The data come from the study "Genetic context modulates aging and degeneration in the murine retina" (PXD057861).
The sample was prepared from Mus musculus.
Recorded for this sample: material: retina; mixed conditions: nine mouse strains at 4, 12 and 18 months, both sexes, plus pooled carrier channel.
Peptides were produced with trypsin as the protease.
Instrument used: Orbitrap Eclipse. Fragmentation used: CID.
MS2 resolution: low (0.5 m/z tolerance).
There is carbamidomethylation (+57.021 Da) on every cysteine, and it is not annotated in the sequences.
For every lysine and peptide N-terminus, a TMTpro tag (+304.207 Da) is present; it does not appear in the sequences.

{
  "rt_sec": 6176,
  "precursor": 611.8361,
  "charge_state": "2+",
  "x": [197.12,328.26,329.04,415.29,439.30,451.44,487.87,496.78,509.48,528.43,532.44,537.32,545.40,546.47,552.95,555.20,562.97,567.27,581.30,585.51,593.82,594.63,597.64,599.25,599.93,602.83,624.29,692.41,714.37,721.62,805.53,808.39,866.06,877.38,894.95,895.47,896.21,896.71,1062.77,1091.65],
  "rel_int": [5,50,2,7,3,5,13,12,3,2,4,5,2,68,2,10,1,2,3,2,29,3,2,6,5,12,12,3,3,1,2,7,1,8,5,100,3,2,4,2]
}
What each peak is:
- y3, 328.26
- y4, 415.29
- y6-H2O, 581.30
- y6, 599.25
- p-H2O++, 602.83
- b3, 624.29
- y7, 714.37
- b5, 808.39
- b6-H2O, 877.38
- b6, 895.47
- b8, 1091.65
Leading candidate: GFDPSSPVL (99%)
Mods: only the fixed ones | Chemical formula: C50[13C]7H88N10[15N]2O17 | Monoisotopic mass: 1221.6566 Da | Explained intensity: 51% | Bonds covered: 5 of 8 | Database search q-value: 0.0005 | Termini: one end was not made by the enzyme